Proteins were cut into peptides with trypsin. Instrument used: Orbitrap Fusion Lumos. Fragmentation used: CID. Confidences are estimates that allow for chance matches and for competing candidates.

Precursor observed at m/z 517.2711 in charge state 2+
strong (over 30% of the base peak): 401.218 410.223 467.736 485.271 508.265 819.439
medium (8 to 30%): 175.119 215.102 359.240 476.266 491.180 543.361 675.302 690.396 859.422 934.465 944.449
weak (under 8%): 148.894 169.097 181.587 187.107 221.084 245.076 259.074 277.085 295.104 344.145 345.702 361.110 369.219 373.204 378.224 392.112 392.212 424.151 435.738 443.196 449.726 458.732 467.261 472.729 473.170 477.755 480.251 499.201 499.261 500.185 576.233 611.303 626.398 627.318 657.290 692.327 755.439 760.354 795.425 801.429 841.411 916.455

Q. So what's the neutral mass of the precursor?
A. 1032.528 Da = 2 × (m/z − 1.00728).

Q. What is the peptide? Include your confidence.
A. VDEM(+15.99)K(+56.03)K(+56.03)R [highly likely, 90%]

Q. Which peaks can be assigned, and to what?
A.
175.119 → y1
187.107 → a2
215.102 → b2
245.076 → internal DE
259.074 → internal EM(+15.99)-H2O
277.085 → internal EM(+15.99)
344.145 → b3
345.702 → y4++
359.240 → y2
378.224 → y5-CH4SO++
392.112 → internal DEM(+15.99)
401.218 → y5-H2O++
410.223 → y5++
435.738 → y6-CH4SO++
458.732 → y6-H2O++
467.736 → y6++
473.170 → b4-H2O
485.271 → precursor-CH4SO++
491.180 → b4
508.265 → precursor-H2O++
543.361 → y3
576.233 → internal DEM(+15.99)K(+56.03)
611.303 → b5-CH4SO
626.398 → y4-CH4SO
657.290 → b5-H2O
675.302 → b5
690.396 → y4
755.439 → y5-CH4SO
795.425 → b6-CH4SO
801.429 → y5-H2O
819.439 → y5
841.411 → b6-H2O
859.422 → b6
916.455 → y6-H2O
934.465 → y6